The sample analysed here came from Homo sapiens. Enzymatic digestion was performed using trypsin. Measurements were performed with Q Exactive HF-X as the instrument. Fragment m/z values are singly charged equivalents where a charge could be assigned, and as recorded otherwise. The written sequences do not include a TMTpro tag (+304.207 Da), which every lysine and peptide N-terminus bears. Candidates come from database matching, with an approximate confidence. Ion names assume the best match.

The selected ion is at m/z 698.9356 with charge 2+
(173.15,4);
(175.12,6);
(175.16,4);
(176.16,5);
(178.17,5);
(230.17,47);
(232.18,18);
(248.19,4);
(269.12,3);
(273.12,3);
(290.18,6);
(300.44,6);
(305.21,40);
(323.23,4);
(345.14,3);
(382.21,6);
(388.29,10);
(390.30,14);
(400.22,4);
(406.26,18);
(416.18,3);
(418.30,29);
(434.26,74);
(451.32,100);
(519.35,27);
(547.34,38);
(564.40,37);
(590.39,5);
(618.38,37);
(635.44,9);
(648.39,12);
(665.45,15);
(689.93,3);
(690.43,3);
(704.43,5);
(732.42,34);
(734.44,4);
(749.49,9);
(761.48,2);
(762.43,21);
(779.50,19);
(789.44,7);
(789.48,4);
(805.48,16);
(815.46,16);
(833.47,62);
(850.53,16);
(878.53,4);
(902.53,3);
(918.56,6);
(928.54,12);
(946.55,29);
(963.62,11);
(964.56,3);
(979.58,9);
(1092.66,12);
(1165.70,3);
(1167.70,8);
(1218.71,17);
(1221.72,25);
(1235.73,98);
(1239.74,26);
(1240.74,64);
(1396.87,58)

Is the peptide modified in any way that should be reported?
None to report.

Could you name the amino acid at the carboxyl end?
Lysine, i.e. K.

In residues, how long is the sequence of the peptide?
Length: 7 residues.

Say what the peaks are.
- 451.32: y(1) +K
- 564.40: y(2) +I
- 665.45: y(3) +T
- 779.50: y(4) +N
- 850.53: y(5) +A
- 963.62: y(6) +L
- 434.26: b(1) +E
- 547.34: b(2) +L
- 618.38: b(3) +A
- 732.42: b(4) +N
- 833.47: b(5) +T
- 946.55: b(6) +I
- 761.48: y(4)-H2O
- 815.46: b(5)-H2O
- 928.54: b(6)-H2O
- 406.26: a(1)
- 519.35: a(2)
- 590.39: a(3)
- 704.43: a(4)
- 805.48: a(5)
- 918.56: a(6)
- 689.93: p-H2O 2+
- 690.43: p-NH3 2+
- 1396.87: p
- 400.22: int LANT
- 305.21: intact tag

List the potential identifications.
ELANTIK, probability 0.98